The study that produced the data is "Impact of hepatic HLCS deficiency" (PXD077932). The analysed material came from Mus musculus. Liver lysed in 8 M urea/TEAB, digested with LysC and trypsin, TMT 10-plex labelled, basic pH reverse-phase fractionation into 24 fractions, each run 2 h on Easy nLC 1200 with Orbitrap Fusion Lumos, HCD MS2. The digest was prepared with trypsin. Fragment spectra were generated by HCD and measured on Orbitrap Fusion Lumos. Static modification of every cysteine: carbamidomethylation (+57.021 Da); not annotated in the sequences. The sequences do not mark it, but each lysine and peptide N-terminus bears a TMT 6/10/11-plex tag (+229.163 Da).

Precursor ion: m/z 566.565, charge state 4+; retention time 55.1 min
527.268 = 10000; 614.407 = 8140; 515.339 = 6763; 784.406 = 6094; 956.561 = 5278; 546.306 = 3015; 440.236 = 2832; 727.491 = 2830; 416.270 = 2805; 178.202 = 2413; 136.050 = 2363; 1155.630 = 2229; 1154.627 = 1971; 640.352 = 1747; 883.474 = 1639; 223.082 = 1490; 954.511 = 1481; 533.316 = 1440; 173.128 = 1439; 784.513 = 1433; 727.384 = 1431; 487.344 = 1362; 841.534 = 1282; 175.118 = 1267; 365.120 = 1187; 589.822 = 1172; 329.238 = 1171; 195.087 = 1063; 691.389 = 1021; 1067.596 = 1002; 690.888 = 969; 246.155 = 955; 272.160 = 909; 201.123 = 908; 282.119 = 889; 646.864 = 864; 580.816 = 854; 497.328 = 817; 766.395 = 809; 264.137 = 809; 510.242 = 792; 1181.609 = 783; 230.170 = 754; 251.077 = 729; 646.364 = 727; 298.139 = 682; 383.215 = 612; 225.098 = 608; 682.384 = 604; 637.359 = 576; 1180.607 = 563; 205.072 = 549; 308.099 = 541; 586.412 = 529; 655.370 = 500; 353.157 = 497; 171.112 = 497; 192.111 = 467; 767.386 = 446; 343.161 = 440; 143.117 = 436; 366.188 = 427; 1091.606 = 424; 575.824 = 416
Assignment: VSVVLGGDH[Oxidation]SLAVGSISGHAR 90%
Modifications: oxidation on H9 | Theoretical neutral mass: 2262.2283 Da | Matched intensity: 84% | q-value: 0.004 | Protein: Arginase-1 (Arg1, Q61176) | Taxon: Mus musculus | Order not shown by the fragments: none
Fragment ions: 143.117: internal-LG-CO, 171.112: internal-LG, 173.128: internal-SL-CO, 175.118: y1, 192.111: y3++, 195.087: internal-GH, 201.123: internal-SL, 230.170: intact tag, 246.155: y2, 264.137: y5++, 272.160: internal-SLA, 282.119: internal-SGH, 329.238: b1, 343.161: internal-LGGD, 353.157: internal-SGHA, 366.188: y3-NH3, 383.215: y3, 416.270: b2, 440.236: y4, 487.344: a3, 497.328: b3-H2O, 510.242: y5-NH3, 515.339: b3, 527.268: y5, 546.306: b9-H2O++, 586.412: a4, 589.822: b10-H2O++, 614.407: b4, 640.352: y6, 646.364: b11-H2O++, 646.864: b11-H2O++ 13C, 655.370: b11++, 690.888: b12++, 691.389: b12++ 13C, 727.384: y7, 727.491: b5, 766.395: y8-H2O, 767.386: y8-NH3, 784.406: y8, 784.513: b6, 841.534: b7, 883.474: y9, 954.511: y10, 956.561: b8, 1067.596: y11, 1091.606: b9-H2O, 1154.627: y12, 1155.630: y12 13C